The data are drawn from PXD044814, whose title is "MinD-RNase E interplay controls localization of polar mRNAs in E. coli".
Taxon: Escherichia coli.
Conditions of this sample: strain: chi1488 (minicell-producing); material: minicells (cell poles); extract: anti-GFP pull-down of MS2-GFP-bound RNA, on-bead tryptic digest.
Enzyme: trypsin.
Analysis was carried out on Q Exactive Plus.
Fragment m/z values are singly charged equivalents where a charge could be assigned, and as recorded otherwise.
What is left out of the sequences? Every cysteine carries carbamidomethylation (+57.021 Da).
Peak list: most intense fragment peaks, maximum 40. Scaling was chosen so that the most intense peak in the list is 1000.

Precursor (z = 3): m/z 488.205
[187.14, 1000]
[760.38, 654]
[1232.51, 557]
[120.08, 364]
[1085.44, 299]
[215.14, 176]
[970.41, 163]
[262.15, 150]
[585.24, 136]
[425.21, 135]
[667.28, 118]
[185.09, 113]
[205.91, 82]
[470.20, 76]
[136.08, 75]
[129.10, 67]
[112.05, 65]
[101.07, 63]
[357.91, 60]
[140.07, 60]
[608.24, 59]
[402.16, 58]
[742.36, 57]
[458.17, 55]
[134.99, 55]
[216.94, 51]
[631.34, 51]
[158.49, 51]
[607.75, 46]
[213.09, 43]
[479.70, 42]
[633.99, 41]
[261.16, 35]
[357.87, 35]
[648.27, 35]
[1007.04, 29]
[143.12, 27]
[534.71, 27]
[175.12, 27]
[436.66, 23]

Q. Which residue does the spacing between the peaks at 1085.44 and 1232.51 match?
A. The interval measures 147.07 and matches phenylalanine (F), residue mass 147.07.

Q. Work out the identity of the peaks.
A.
mz,ion
175.12,y1
262.15,y2
425.21,y3
585.24,y4
970.41,y7
1085.44,y8
1232.51,y9
667.28,y10²⁺
534.71,y8-NH3²⁺
607.75,y9-H2O²⁺
608.24,y9-NH3²⁺
213.09,b2-H2O
120.08,immonium F
136.08,immonium Y

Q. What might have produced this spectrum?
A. ETFDRNDCYSR
Confidence: 99%

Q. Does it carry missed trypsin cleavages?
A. 1, namely after R5.

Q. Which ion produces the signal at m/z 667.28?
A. That's y10²⁺ at m/z 667.28, in other words the last 10 residues (TFDRNDCYSR), charge 2+.

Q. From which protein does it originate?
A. Transcriptional repressor FrmR (frmR, Q8X5J3), residues 63 to 73.